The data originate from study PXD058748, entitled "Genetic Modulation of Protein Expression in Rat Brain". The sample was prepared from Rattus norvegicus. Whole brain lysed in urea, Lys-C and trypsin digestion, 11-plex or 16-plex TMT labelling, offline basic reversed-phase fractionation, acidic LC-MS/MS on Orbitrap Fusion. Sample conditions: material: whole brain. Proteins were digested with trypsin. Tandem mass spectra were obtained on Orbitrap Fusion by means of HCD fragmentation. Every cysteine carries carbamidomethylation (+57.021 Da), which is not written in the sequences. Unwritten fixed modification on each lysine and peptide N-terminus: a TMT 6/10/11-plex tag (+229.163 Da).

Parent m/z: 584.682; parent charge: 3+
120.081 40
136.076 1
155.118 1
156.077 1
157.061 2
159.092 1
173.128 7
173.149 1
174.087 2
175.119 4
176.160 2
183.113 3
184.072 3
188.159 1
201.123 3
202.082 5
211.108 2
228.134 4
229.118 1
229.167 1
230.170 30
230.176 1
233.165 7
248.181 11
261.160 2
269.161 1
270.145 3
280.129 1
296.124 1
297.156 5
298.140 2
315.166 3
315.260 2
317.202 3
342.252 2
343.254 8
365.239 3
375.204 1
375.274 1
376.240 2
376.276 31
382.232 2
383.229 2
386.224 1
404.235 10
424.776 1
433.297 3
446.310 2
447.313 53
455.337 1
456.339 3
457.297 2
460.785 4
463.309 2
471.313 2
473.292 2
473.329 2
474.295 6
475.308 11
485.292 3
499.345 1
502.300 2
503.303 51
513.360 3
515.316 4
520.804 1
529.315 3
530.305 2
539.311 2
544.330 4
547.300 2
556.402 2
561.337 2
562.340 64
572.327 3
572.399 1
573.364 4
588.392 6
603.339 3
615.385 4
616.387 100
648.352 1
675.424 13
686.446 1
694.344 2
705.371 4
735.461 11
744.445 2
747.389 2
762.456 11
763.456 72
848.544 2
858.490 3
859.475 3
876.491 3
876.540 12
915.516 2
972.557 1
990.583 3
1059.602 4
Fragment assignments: y1 at 376.28; y2 at 447.31; y3 at 562.34; y4 at 675.42; y5 at 762.46; b1 at 317.20; b2 at 404.24; b3 at 503.30; b4 at 616.39; b5 at 763.46; b6 at 876.54; b7 at 990.58; y3-H2O at 544.33; y5-H2O at 744.45; y6-H2O at 858.49; y6-NH3 at 859.48; b2-H2O at 386.22; b3-H2O at 485.29; b8-H2O at 1059.60; a2 at 376.24; a3 at 475.31; a4 at 588.39; a5 at 735.46; a6 at 848.54; internal SL-CO at 173.13; internal NS-CO at 174.09; internal SL-H2O at 183.11; internal NS-H2O at 184.07; internal SL at 201.12; internal NS at 202.08; internal LN at 228.13; internal LD at 229.12; internal LF-CO at 233.17; internal LF at 261.16; internal LNS-H2O at 297.16; internal LNS at 315.17; internal FLN at 375.20; imm F at 120.08; tag ion at 230.17
Proposed peptides:
1. SSVLFLNSLDAK (0.99)
Mods: only the fixed ones; Formula: C74[13C]8H136N16[15N]2O23; Monoisotopic mass: 1751.0235 Da; Backbone bonds with an ion: 11 of 11; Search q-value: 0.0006